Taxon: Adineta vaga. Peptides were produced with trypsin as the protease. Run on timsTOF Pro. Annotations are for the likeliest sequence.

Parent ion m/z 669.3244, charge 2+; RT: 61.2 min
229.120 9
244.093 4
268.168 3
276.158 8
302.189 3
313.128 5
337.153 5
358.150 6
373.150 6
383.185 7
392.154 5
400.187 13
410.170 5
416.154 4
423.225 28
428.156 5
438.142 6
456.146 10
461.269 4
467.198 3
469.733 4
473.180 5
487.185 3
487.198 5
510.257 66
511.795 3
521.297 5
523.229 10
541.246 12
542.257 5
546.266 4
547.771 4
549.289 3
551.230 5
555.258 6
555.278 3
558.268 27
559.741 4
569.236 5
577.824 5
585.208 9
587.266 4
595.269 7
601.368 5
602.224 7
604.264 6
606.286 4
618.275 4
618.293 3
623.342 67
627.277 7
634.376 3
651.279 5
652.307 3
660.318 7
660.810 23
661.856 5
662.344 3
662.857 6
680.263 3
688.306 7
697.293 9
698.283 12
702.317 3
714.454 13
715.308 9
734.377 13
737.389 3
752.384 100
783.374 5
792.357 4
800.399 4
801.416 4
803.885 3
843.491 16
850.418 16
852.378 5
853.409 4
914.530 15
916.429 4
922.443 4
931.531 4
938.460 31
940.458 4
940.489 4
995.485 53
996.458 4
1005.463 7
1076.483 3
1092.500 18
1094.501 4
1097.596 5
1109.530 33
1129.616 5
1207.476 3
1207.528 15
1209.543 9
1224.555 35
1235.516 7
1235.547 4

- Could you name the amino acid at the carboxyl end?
  K (lysine).

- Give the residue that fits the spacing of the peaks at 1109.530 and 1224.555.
  A difference of 115.025 is observed; it matches aspartate (D), residue mass 115.027.

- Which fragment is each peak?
  229.120 [b2], 276.158 [y2], 358.150 [internal NGW], 373.150 [internal GWE], 400.187 [b4], 423.225 [y3], 469.733 [y7++], 473.180 [internal DNGW], 487.198 [internal NGWE], 510.257 [y4], 546.266 [y9-H2O++], 569.236 [b5-NH3], 604.264 [y10-NH3++], 623.342 [y5], 660.318 [precursor-H2O++], 660.810 [precursor-NH3++], 697.293 [b6-H2O], 698.283 [b6-NH3], 715.308 [b6], 734.377 [y6-H2O], 752.384 [y6], 938.460 [y7], 995.485 [y8], 1092.500 [y9-NH3], 1109.530 [y9], 1207.528 [y10-NH3], 1224.555 [y10]

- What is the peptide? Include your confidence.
  LDNGWEISFEK 99%

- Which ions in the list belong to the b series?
  b2, b4 and b6.

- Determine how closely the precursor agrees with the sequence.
  theoretical_mz=669.3222; error=+3.2 ppm.

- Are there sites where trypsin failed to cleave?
  None.

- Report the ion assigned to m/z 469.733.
  The signal at m/z 469.733 corresponds to y7++, namely the last 7 residues (WEISFEK), charge 2+.